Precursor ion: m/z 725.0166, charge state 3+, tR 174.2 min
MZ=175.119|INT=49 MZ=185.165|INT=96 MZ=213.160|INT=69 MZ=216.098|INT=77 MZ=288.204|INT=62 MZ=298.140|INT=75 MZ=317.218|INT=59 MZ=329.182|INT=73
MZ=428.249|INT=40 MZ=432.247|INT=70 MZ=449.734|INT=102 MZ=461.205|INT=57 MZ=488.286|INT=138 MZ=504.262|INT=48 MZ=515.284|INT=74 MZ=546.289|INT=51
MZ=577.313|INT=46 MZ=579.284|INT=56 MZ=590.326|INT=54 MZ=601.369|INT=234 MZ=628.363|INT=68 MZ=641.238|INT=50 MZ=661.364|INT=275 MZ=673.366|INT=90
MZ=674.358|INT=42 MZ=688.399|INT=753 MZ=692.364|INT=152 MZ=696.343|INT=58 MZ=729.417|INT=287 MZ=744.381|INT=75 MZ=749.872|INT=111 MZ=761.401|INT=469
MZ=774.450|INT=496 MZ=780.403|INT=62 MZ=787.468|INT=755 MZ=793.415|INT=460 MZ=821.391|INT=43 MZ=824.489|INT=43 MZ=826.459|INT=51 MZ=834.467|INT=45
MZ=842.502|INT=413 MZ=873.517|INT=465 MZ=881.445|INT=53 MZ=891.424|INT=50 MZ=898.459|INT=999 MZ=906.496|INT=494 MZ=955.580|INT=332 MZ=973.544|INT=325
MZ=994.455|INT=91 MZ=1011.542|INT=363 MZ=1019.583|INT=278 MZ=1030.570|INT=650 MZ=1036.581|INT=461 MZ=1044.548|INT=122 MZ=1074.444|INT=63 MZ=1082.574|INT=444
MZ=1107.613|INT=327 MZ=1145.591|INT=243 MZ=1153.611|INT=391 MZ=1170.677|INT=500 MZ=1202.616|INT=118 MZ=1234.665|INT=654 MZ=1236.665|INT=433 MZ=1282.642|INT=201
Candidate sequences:
1. APQSQYSEEAAIHC[Carbamidomethyl]LEALR (firm)
Mods: carbamidomethylation on C14 | Formula: C92H145N27O32S | Theoretical neutral mass: 2172.0270 Da | Intensity explained: 25% | Bond coverage: 10 of 18 | Neutral mass: 2172.028 Da
Peaks accounted for: 175.12 = y1; 288.20 = y2; 449.73 = y7^2+; 488.29 = y4; 577.31 = y10^2+; 601.37 = y5; 749.87 = y13^2+; 761.40 = y6; 898.46 = y7; 994.46 = y17-NH3^2+; 1011.54 = y8; 1074.44 = b10-NH3; 1082.57 = y9; 1153.61 = y10

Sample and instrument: The study's record names Homo sapiens and Toxoplasma gondii RH. The sample: strain: RH AP2XII-1 mAID / AP2XI-2 mAID; material: infected human foreskin fibroblast cells; genotype: AP2XII-1 and AP2XI-2 conditional double knockdown (auxin-inducible degron); treatment: indole-3-acetic acid (AP2 depletion); time: 48 h; medium: DMEM with 10% fetal bovine serum. Digestion: trypsin. Measured on Q Exactive HF.